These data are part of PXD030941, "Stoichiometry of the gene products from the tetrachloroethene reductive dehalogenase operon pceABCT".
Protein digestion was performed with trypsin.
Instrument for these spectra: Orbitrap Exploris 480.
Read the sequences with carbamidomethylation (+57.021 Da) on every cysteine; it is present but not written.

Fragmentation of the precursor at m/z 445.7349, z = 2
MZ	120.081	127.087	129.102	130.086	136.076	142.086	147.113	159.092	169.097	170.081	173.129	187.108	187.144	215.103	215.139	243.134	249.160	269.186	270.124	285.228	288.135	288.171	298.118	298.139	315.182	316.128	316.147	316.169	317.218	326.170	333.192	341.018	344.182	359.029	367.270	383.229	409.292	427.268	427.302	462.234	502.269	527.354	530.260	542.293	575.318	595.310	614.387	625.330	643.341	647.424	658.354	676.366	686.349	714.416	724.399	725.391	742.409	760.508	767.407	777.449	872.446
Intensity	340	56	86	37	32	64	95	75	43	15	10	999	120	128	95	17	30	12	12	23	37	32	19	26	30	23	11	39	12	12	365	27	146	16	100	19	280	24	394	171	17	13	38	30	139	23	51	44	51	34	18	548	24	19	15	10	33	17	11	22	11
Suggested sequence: DVTIEWK
Assignment confidence: 98%
Modifications: none | Calculated monoisotopic mass: 889.4545 Da | Mass error: +0.8 ppm | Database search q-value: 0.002 | Precursor neutral mass: 889.455 Da | Residues whose order the peaks leave open: D1-V2
Annotation: 129.10 = y1-H2O, 130.09 = y1-NH3, 147.11 = y1, 159.09 = imm(W), 187.11 = a2, 187.14 = int TI-CO, 215.10 = b2, 215.14 = int TI, 243.13 = int IE, 288.14 = int EW-CO, 298.12 = int EW-H2O, 298.14 = b3-H2O, 315.18 = y2-H2O, 316.13 = int EW, 316.15 = b3, 316.17 = y2-NH3, 326.17 = int TIE-H2O, 333.19 = y2, 344.18 = int TIE, 462.23 = y3, 530.26 = int TIEW, 575.32 = y4, 658.35 = y5-H2O, 676.37 = y5
Likely co-fragmented peptide: LYSPIGLK, 2+, precursor 445.77. Ions: 317.22 = y3, 527.35 = y5, 614.39 = y6, 777.45 = y7